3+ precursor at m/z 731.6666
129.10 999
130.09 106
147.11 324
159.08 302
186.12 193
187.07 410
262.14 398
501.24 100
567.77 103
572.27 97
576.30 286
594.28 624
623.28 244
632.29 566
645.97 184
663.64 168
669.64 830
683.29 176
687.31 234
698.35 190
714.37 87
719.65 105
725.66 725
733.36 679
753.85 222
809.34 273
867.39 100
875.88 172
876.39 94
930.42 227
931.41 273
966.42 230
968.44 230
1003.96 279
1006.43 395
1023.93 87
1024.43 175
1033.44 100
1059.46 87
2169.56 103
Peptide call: GEAGKEDKDEKGEEDGKEDK
Est. probability: 0.99
Mods: none | Calculated monoisotopic mass: 2191.9717 Da | Bonds covered: 11 of 19 | Protein match: High mobility group nucleosome-binding domain-containing protein 5 (HMGN5, P82970) | Protein positions: 142-161 | Residues whose order the peaks leave open: G1-E2, G4-K5, K8-D9, G12-D15, G16-E18
Assignments:
y1	147.11
y2	262.14
y5	576.30
y9	1006.43
y10^2	567.77
y11^2	632.29
y13^2	753.85
y15^2	875.88
y17^2	968.44
y18^2	1003.96
y18^3	669.64
b2	187.07
b6	572.27
b9	930.42
b10	1059.46
b11^2	594.28
b15^2	809.34
b18^2	966.42
b19^2	1023.93
y1-H2O	129.10
y1-NH3	130.09
y8-H2O	931.41
y11-H2O^2	623.28
a2	159.08
p-H2O^3	725.66
internal GK	186.12
b19^2+i	1024.43

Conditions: The sample derives from Homo sapiens. The protease used was trypsin. Acquired with HCD fragmentation.